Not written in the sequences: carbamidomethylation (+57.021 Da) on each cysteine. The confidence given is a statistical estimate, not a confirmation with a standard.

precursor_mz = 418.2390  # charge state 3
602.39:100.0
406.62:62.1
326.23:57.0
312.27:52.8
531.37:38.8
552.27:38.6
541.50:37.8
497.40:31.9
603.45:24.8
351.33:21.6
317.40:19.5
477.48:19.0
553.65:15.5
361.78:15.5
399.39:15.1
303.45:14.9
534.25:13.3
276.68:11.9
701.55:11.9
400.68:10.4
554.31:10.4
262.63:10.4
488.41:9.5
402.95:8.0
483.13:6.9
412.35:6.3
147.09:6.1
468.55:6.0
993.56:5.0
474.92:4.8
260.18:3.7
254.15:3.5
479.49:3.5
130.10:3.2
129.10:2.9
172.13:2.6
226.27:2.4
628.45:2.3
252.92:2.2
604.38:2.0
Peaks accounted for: y1 +K (147.09), y2 +I (260.18), y5 +SAL (531.37), y6 +A (602.39), y7 +V (701.55), y7(2+) (351.33), y9(2+) +DH (477.48), y10(2+) +K (541.50), y11(3+) +N (399.39), b2 +GN (172.13), b5 +KDH (552.27), b5(2+) (276.68), b6(2+) +V (326.23), b7(2+) +A (361.78), b10 +SAL (993.56), b10(2+) (497.40), b11(2+) +I (553.65), y1-H2O (129.10), y1-NH3 (130.10), b5-H2O (534.25), b6-H2O(2+) (317.40), b10-H2O(2+) (488.41), parent-H2O(3+) (412.35), y6+i (603.45)
Match: GNKDHVASALIK
P(correct): 0.99
Modifications: none
Elemental formula: C54H93N17O17
Theoretical neutral mass: 1251.6935 Da
Share of listed intensity explained: 72%
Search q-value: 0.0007
Protein match: 5-methyltetrahydropteroyltriglutamate--homocysteine methyltransferase (metE, A6QE38)

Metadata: The sample derives from Staphylococcus aureus subsp. aureus str. Newman. Sample details: strain: Newman; material: cells; medium: chemically defined medium without methionine; treatment: methionine addition after methionine deprivation; dose: 10 mM methionine. enzyme=trypsin. Fragment masses are of low resolution, good to about 0.5 m/z.